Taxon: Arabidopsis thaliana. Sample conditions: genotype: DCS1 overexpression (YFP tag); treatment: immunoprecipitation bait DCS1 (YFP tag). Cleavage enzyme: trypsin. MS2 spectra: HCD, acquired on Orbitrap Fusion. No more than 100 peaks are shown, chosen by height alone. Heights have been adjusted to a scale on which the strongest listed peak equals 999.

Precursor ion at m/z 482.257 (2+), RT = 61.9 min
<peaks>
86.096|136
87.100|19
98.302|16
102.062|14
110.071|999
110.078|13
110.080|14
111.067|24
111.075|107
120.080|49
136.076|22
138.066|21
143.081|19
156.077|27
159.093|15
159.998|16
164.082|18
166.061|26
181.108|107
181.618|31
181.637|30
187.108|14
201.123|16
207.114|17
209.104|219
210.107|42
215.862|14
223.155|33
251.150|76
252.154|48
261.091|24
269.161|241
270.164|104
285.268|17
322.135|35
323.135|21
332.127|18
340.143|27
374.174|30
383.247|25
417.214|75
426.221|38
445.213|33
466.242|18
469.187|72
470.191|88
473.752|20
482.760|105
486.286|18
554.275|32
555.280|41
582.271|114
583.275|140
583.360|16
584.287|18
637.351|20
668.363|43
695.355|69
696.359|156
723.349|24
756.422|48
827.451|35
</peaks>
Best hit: HAMEIIHL
Probability: 0.95
Mods: none
Calculated mass: 962.5008 Da
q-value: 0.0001
Peptide ends: one end was not made by the enzyme
Interpreted peaks: imm. L/I = 86.096 | imm. L/I 13C = 87.100 | imm. H = 110.071 | a2 = 181.108 | b2 = 209.104 | b2 13C = 210.107 | y2-H2O = 251.150 | internal ME = 261.091 | y2 = 269.161 | y2 13C = 270.164 | b3-H2O = 322.135 | internal AME = 332.127 | b3 = 340.143 | internal MEI = 374.174 | internal AMEI = 445.213 | b4 = 469.187 | a5 = 554.275 | b5 = 582.271 | b6 = 695.355